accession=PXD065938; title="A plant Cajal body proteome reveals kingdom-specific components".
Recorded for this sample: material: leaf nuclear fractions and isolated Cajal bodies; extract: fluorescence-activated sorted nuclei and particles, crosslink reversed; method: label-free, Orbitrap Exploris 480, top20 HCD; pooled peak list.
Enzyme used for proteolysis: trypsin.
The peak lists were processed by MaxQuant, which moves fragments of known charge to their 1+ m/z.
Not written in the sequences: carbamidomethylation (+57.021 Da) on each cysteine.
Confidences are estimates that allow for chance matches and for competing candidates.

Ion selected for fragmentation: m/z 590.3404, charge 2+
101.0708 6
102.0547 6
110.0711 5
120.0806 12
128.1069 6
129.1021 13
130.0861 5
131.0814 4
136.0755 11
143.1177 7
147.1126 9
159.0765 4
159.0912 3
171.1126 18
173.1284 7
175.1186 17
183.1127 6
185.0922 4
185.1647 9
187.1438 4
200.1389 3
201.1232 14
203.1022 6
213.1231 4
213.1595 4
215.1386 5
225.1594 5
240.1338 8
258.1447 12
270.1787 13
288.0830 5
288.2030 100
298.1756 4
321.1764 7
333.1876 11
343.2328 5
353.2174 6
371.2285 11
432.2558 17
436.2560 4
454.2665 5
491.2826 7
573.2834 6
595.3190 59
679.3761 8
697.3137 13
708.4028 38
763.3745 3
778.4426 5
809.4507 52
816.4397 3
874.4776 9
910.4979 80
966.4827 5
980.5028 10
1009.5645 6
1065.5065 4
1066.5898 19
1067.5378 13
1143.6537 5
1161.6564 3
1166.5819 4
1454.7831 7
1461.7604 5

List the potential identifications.
  LGVTTLYVSAR | near certain, 99%

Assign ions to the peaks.
175.1186 is y(1) +R, 333.1876 is y(3) +SA, 432.2558 is y(4) +V, 595.3190 is y(5) +Y, 708.4028 is y(6) +L, 809.4507 is y(7) +T, 910.4979 is y(8) +T, 1009.5645 is y(9) +V, 1066.5898 is y(10) +G, 171.1126 is b(2) +LG, 270.1787 is b(3) +V, 371.2285 is b(4) +T, 353.2174 is b(4)-H2O, 454.2665 is b(5)-H2O, 143.1177 is a(2), 343.2328 is a(4), 131.0814 is int. SA-CO, 159.0765 is int. SA, 173.1284 is int. VT-CO, 183.1127 is int. VT-H2O, 185.0922 is int. TT-H2O, 187.1438 is int. TL-CO, 201.1232 is int. VT, 203.1022 is int. TT, 215.1386 is int. TL, 240.1338 is int. GVT-H2O, 258.1447 is int. GVT, 136.0755 is Y immonium

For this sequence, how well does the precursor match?
The m/z should be 590.3402 in theory, so the error is +0.3 ppm.

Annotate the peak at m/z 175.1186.
That peak, m/z 175.1186, is y(1): the last residue (R), charge 1+.